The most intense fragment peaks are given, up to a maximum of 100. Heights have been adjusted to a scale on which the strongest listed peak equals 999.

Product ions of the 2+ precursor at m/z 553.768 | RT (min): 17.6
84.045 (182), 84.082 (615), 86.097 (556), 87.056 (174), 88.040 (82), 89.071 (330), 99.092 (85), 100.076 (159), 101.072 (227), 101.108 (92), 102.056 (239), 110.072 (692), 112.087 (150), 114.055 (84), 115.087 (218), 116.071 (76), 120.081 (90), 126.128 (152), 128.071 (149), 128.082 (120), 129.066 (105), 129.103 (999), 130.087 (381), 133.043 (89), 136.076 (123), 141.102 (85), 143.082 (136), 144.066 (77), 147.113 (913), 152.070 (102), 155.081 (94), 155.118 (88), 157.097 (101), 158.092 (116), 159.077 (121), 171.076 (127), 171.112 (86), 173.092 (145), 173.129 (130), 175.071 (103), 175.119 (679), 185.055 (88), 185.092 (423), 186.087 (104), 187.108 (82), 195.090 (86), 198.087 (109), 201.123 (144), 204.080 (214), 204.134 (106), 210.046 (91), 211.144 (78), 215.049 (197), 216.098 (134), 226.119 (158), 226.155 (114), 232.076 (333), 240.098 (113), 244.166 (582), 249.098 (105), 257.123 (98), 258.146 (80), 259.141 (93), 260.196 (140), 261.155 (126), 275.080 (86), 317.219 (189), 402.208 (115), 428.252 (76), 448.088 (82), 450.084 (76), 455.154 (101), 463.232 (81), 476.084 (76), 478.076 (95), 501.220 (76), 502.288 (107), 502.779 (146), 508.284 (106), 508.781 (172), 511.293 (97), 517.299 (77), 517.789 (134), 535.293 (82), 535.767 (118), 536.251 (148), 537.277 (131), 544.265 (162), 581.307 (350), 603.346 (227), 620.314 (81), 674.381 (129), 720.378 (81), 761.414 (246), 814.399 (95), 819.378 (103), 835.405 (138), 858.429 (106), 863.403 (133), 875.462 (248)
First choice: AC(+57.02)NSASAQGLK
Estimated confidence: high, 99%
Mods: carbamidomethylation on C2
Formula: C43H75N15O17S
Calculated monoisotopic mass: 1105.5186 Da
Bond coverage: 7 of 10
Protein: Saposin B-type domain-containing protein (spp-10, Q18276)
Protein positions: 212-222
Species: Caenorhabditis elegans
Measured neutral mass: 1105.521 Da
Order taken from the database: A1-C2, S6-Q8
Annotation: [(147.113, "y_1"), (260.196, "y_2"), (317.219, "y_3"), (603.346, "y_6"), (674.381, "y_7"), (761.414, "y_8"), (875.462, "y_9"), (232.076, "b_2"), (129.103, "y_1-18"), (130.087, "y_1-17"), (428.252, "y_4-17"), (858.429, "y_9-17"), (204.080, "a_2"), (257.123, "int AQG"), (84.045, "Q-17 immonium"), (84.082, "K-17 immonium"), (86.097, "L/I immonium"), (87.056, "N immonium"), (101.072, "Q immonium"), (101.108, "K immonium"), (133.043, "C(cam) immonium")]

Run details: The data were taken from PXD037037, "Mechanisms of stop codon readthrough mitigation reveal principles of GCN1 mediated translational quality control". The study covers Caenorhabditis elegans and Homo sapiens. Proteins were cut into peptides with trypsin. Spectra were recorded on Q Exactive HF using HCD fragmentation.